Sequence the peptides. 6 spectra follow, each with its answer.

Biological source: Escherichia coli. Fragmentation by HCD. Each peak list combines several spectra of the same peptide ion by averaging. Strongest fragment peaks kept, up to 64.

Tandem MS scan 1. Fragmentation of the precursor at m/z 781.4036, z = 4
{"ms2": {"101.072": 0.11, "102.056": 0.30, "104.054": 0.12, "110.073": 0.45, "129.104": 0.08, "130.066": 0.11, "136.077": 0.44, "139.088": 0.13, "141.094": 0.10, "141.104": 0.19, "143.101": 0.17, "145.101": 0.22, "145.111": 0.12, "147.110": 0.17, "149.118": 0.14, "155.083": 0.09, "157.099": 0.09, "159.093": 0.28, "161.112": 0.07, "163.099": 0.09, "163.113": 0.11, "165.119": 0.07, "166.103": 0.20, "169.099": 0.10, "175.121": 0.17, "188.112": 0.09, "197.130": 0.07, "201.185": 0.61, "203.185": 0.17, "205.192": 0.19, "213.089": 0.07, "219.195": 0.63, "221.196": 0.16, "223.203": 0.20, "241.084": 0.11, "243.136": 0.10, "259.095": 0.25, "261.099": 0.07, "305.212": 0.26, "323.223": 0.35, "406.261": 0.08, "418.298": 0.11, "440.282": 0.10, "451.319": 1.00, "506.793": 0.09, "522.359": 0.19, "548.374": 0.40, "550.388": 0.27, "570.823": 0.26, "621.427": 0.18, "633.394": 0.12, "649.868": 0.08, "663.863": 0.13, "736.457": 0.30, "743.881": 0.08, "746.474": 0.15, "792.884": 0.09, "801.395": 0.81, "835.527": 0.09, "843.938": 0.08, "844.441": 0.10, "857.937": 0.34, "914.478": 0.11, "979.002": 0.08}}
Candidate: [iTRAQ8plex]-NTLLHEQWC[Carbamidomethyl]DLLEEN[Deamidated]SVDAVK[iTRAQ8plex], probability 99%
Elemental formula: C122[13C]14H216N34[15N]2O45S
Peaks accounted for:
m/z 101.072: imm Q
m/z 102.056: imm E
m/z 110.073: imm H
m/z 159.093: imm W
m/z 305.212: whole tag
m/z 451.319: y1
m/z 506.793: b6++
m/z 550.388: y2
m/z 570.823: b7++
m/z 621.427: y3
m/z 633.394: b3
m/z 663.863: b8++
m/z 736.457: y4
m/z 743.881: b9++
m/z 746.474: b4
m/z 792.884: b10-NH3++
m/z 801.395: b10++
m/z 835.527: y5
m/z 857.937: b11++
m/z 914.478: b12++
m/z 979.002: b13++

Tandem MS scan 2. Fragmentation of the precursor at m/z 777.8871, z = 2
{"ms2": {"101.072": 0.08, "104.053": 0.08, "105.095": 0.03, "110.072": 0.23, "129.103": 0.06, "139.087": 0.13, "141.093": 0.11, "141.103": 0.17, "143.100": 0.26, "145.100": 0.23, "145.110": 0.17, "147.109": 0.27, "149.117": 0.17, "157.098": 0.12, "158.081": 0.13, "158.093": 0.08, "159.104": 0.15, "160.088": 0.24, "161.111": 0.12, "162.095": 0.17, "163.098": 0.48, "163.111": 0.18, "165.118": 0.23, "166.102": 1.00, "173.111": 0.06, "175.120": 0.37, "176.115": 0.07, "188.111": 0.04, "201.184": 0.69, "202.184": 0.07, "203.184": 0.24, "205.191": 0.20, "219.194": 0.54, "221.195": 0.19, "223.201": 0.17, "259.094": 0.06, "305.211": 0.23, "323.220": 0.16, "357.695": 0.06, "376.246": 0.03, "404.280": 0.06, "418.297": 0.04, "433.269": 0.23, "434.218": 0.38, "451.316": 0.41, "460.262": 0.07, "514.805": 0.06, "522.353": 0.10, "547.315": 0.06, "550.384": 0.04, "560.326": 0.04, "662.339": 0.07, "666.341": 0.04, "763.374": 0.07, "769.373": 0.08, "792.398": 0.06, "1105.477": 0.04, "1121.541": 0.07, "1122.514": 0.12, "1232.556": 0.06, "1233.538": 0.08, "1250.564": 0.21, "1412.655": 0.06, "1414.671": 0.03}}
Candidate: [iTRAQ8plex]-QNNMTLDQMR, probability 99%
Elemental formula: C55[13C]7H107N20[15N]O21S2
Peaks accounted for:
m/z 101.072: imm Q
m/z 104.053: imm M
m/z 158.093: y1-NH3
m/z 175.120: y1
m/z 305.211: whole tag
m/z 433.269: b1
m/z 434.218: y3
m/z 547.315: b2
m/z 662.339: y5
m/z 763.374: y6
m/z 769.373: precursor-NH3++
m/z 792.398: b4
m/z 1105.477: y9-NH3
m/z 1121.541: b7
m/z 1122.514: y9
m/z 1232.556: b8-NH3

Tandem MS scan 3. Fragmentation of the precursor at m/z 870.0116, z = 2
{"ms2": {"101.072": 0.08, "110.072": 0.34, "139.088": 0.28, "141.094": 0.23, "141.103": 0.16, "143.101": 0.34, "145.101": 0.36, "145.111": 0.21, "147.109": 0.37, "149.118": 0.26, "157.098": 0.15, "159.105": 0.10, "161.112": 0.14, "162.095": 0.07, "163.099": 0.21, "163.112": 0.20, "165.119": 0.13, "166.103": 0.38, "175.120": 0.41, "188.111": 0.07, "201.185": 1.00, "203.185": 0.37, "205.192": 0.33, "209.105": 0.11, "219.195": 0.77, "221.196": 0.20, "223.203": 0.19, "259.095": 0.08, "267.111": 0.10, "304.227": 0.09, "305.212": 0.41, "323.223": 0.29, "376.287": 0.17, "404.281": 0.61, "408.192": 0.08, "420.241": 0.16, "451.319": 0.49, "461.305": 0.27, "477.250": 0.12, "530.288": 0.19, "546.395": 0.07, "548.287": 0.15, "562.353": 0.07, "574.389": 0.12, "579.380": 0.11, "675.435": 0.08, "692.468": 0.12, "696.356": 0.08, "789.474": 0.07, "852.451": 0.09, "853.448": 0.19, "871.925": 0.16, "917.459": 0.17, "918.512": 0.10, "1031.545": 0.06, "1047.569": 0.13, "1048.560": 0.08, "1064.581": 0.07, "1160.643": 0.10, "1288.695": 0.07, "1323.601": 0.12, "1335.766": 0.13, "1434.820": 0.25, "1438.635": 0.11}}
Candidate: [iTRAQ8plex]-VGLTNEELQK[iTRAQ8plex], probability 99%
Elemental formula: C62[13C]14H131N19[15N]2O24
Peaks accounted for:
m/z 101.072: imm Q
m/z 305.212: whole tag
m/z 376.287: a1
m/z 404.281: b1
m/z 451.319: y1
m/z 461.305: b2
m/z 546.395: a3
m/z 562.353: y2-NH3
m/z 574.389: b3
m/z 579.380: y2
m/z 675.435: b4
m/z 692.468: y3
m/z 789.474: b5
m/z 918.512: b6
m/z 1047.569: b7
m/z 1048.560: b7 13C
m/z 1064.581: y6
m/z 1160.643: b8
m/z 1288.695: b9
m/z 1335.766: y9

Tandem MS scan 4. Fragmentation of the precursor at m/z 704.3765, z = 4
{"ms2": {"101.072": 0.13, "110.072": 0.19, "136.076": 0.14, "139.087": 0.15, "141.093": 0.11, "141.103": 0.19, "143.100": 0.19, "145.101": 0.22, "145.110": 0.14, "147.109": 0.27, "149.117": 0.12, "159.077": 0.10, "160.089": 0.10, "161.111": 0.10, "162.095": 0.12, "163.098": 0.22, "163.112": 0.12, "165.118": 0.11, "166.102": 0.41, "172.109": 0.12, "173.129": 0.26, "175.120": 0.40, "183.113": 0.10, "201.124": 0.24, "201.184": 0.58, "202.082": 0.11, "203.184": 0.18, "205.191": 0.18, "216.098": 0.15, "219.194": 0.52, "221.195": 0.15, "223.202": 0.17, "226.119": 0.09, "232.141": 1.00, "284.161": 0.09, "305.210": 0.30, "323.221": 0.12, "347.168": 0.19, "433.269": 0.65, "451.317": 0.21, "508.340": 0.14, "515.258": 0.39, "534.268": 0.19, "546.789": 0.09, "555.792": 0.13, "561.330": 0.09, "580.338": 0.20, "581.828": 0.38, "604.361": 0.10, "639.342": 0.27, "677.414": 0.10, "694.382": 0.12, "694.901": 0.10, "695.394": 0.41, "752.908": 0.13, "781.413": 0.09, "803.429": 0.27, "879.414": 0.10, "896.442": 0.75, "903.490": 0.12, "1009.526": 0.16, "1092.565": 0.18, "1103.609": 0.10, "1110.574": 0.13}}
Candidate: [iTRAQ8plex]-QFNSDITVTNLDGTGK[iTRAQ8plex]PAN[Deamidated]GR, probability 99%
Elemental formula: C106[13C]14H196N34[15N]2O41
Peaks accounted for:
m/z 101.072: imm Q
m/z 159.077: internal GT
m/z 173.129: internal TV-CO
m/z 175.120: y1
m/z 183.113: internal TV-H2O
m/z 201.124: internal TV
m/z 202.082: internal NS
m/z 216.098: internal TN
m/z 232.141: y2
m/z 305.210: whole tag
m/z 347.168: y3
m/z 433.269: b1
m/z 515.258: y5
m/z 580.338: b2
m/z 581.828: y9++
m/z 639.342: y10++
m/z 694.382: b3
m/z 752.908: y12++
m/z 781.413: b4
m/z 803.429: y13++
m/z 879.414: b5-NH3
m/z 896.442: b5
m/z 903.490: y15++
m/z 1009.526: b6
m/z 1092.565: b7-H2O
m/z 1110.574: b7

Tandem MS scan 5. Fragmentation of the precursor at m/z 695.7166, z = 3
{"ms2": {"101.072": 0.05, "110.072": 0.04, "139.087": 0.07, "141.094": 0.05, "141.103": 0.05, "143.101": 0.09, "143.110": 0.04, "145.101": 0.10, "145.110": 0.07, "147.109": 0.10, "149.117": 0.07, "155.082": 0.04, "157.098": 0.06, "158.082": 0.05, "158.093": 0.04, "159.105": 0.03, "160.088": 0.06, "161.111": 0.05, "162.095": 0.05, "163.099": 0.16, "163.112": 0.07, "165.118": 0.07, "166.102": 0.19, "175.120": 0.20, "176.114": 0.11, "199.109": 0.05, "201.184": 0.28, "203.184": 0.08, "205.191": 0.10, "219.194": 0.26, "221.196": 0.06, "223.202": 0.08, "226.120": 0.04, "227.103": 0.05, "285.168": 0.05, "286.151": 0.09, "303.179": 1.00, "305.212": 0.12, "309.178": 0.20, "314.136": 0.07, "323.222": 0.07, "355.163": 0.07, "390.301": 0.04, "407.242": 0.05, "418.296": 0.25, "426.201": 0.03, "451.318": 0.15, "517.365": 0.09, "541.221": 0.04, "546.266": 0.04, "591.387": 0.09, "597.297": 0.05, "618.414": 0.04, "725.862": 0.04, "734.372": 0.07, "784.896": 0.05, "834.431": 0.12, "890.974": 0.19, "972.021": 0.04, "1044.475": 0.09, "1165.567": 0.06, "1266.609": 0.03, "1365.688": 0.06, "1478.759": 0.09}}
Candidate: [iTRAQ8plex]-LVTPGIRPQGSEAGDQR, probability 90%
Elemental formula: C81[13C]7H149N28[15N]O29
Peaks accounted for:
m/z 101.072: imm Q
m/z 158.093: y1-NH3
m/z 175.120: y1
m/z 285.168: y2-H2O
m/z 286.151: y2-NH3
m/z 303.179: y2
m/z 305.212: whole tag
m/z 390.301: a1
m/z 418.296: b1
m/z 517.365: b2
m/z 546.266: y5
m/z 618.414: b3
m/z 725.862: y14-NH3++
m/z 734.372: y14++
m/z 784.896: y15++
m/z 834.431: y16++
m/z 1044.475: y10

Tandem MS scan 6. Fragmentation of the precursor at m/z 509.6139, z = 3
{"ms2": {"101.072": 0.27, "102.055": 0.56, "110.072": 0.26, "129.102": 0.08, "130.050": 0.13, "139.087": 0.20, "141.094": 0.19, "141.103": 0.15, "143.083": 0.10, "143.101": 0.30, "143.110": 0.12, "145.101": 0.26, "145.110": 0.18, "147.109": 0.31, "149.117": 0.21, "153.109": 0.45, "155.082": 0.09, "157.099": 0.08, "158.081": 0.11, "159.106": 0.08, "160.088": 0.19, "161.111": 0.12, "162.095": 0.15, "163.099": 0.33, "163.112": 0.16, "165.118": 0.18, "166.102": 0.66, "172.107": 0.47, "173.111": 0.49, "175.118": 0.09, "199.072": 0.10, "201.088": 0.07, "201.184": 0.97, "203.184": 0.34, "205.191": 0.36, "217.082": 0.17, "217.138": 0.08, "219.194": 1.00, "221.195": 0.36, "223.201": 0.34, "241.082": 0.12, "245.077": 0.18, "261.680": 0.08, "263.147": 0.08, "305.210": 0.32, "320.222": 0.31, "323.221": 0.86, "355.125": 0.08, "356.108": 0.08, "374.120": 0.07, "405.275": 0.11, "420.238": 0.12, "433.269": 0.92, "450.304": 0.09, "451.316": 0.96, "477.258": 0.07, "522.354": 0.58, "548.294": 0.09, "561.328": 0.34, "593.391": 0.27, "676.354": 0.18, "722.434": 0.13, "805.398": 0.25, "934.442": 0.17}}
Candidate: [iTRAQ8plex]-QQN[Deamidated]EEAAK[iTRAQ8plex], probability 99%
Elemental formula: C50[13C]14H107N17[15N]2O23
Peaks accounted for:
m/z 101.072: imm Q
m/z 102.055: imm E
m/z 261.680: y2++
m/z 305.210: whole tag
m/z 356.108: internal N[Deamidated]EE-H2O
m/z 374.120: internal N[Deamidated]EE
m/z 405.275: a1
m/z 433.269: b1
m/z 451.316: y1
m/z 522.354: y2
m/z 561.328: b2
m/z 593.391: y3
m/z 676.354: b3
m/z 722.434: y4
m/z 805.398: b4
m/z 934.442: b5